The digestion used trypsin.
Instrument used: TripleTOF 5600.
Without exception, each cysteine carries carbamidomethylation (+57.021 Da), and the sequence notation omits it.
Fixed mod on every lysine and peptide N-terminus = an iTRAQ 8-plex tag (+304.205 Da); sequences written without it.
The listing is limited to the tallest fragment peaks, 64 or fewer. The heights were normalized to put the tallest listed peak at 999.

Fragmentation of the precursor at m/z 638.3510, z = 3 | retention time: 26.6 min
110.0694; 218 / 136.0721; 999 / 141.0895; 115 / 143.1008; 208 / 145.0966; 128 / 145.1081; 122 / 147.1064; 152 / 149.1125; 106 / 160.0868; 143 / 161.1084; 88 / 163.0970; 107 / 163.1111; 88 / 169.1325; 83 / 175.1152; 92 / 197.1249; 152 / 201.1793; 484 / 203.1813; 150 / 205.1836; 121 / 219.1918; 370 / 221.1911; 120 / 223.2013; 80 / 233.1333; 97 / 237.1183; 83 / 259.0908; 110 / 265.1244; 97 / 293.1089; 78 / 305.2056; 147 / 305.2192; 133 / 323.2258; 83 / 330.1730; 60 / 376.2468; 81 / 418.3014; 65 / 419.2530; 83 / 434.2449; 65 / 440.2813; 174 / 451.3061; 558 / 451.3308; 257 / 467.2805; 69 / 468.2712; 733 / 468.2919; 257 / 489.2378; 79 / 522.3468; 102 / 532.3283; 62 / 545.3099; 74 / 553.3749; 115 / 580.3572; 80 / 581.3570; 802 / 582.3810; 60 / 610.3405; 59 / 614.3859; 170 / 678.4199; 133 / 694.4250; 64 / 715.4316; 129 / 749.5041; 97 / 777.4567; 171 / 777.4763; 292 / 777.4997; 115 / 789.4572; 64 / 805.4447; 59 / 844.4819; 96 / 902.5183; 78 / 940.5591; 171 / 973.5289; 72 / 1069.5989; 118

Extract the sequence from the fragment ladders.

The precursor ion (m/z 638.3510, charge 3+) has a neutral mass of 1912.031 Da.

y series, C-terminal end first, starting from the mass of water plus a proton (19.018):
y1 451.3308: +432.3130 = K(+304.21)
y2 614.3859: +163.0551 = Y
y3 715.4316: +101.0457 = T
y4 844.4819: +129.0503 = E
y5 973.5289: +129.0470 = E
Last y ion to MH+: 939.51 = an open gap

With a proton (1.007) as the starting point, the b ladder from the N-terminus reads:
b1 468.2712: +467.2639 = Y with the terminal +304.21
b2 581.3570: +113.0858 = L/I
b3 678.4199: +97.0629 = P
b4 777.4763: +99.0564 = V
b5 940.5591: +163.0828 = Y
b6 1069.5989: +129.0398 = E

Calculated mass 1912.044 Da; matched peptide YLPVYEETYK. Caveat: nothing in these steps tells L from I.

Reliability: firm
Fragment ions: 581.3570 b(2) | 468.2712 b(1) | 777.4763 b(4) | 451.3308 y(1) | 440.2813 a(1) | 940.5591 b(5) | 614.3859 y(2) | 678.4199 b(3) | 715.4316 y(3) | 1069.5989 b(6) | 553.3749 a(2) | 844.4819 y(4) | 489.2378 int. PVYE | 973.5289 y(5)